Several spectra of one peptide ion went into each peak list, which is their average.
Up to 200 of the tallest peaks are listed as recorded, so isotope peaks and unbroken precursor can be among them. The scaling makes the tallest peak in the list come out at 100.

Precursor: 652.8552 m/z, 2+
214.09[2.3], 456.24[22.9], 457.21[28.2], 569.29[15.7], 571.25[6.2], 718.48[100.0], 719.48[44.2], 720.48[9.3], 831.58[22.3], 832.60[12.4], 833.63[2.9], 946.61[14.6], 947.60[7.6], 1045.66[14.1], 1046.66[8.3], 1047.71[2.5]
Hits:
1. QMVDIPSFLVR, strong
Monoisotopic mass: 1303.6958 Da; Cleavages seen: 4 of 10; Stretches of unproven order: Q1-M2, P6-R11
Assigned peaks:
mz,ion
456.24,b4-H2O
457.21,b4-NH3
569.29,b5-H2O
718.48,y6
719.48,y6 isotope
831.58,y7
832.60,y7 isotope
946.61,y8
947.60,y8 isotope
1045.66,y9
1046.66,y9 isotope

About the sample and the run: The material is from Plasmodium falciparum. Fragmented by CID. Fragment masses are of low resolution, good to about 0.5 m/z.